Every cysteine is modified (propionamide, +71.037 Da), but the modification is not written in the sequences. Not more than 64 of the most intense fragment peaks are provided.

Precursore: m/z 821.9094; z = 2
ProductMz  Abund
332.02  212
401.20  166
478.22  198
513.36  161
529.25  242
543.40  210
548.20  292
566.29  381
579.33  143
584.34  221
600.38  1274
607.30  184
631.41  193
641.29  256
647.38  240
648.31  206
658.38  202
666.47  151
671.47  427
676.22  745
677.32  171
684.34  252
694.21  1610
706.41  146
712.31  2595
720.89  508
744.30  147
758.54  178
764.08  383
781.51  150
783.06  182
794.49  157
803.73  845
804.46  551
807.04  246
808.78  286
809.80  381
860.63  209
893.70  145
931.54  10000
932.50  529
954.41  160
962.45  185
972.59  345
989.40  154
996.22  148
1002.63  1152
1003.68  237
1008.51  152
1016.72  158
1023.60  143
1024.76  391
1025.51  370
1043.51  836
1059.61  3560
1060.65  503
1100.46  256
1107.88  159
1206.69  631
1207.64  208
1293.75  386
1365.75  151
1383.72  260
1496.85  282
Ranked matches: {"DSFSFGAPYAGPSVIK": "confident"}
PTMs: none
Precursor mass error: +0.2 ppm
Share of listed intensity explained: 76%
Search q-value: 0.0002
Fragment ions: 543.40 (y5), 566.29 (b5-H2O), 584.34 (b5), 600.38 (y6), 641.29 (b6), 647.38 (y13 2+), 671.47 (y7), 684.34 (a7), 694.21 (b7-H2O), 712.31 (b7), 720.89 (y14 2+), 931.54 (y9), 932.50 (y9 13C), 954.41 (b9-H2O), 972.59 (b9), 1002.63 (y10), 1003.68 (y10 13C), 1025.51 (b10-H2O), 1043.51 (b10), 1059.61 (y11), 1060.65 (y11 13C), 1100.46 (b11), 1206.69 (y12), 1207.64 (y12 13C), 1293.75 (y13), 1383.72 (b14), 1496.85 (b15)

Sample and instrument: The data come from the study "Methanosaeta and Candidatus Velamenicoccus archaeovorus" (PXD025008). Recorded for this sample: run type: fraction series; organism: Methanosaeta and Candidatus Velamenicoccus archaeovorus (enrichment culture); material: cells; medium: methanogenic medium with limonene as carbon source; extract: 10 000 S pellet (10kS cells); fraction: gel slice 02. The protein sample was treated with trypsin for digestion. Fragmentation by CID; spectra measured on LTQ Orbitrap Velos. Low-resolution MS/MS; allow 0.5 m/z on fragment masses.